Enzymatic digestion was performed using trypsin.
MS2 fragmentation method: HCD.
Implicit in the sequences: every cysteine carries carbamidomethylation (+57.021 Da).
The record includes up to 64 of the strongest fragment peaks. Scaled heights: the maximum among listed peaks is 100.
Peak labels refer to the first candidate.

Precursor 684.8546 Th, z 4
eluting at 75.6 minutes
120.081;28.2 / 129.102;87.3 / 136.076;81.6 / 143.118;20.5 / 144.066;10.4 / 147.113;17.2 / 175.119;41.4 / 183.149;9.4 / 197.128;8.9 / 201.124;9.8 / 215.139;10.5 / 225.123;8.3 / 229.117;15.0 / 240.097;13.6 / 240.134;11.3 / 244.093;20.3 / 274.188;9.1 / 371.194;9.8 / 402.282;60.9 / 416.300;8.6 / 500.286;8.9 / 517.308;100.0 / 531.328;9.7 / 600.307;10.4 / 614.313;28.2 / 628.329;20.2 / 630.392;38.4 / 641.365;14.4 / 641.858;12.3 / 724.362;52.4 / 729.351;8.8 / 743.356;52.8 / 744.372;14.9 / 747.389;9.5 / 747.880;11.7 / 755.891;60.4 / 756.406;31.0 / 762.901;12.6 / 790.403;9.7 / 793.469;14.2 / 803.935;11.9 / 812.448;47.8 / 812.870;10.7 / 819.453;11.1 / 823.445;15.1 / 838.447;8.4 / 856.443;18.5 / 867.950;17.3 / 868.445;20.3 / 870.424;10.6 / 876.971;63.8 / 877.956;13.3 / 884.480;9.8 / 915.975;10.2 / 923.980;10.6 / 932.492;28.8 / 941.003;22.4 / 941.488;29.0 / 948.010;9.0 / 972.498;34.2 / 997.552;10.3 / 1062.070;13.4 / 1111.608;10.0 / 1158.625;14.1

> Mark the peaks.
175.119 y1 +R, 274.188 y2 +V, 402.282 y3 +K, 517.308 y4 +D, 630.392 y5 +I, 793.469 y6 +Y, 641.365 y10^2, 755.891 y12^2 +ND, 144.066 b1 +[Acetyl]-T, 614.313 b5, 743.356 b6 +E, 856.443 b7 +L, 500.286 y4-NH3, 747.389 y12-NH3^2, 867.950 y14-H2O^2, 868.445 y14-NH3^2, 240.097 b2-H2O, 201.124 int. VE-CO, 229.117 int. VE, 244.093 int. NE, 371.194 int. ELQ, 120.081 F immonium, 136.076 Y immonium

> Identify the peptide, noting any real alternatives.
[Acetyl]-TNEKVELQELNDRFANYIDKVR
Est. probability: 0.99

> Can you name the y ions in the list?
y1, y2, y3, y4, y5, y6, y10 and y12.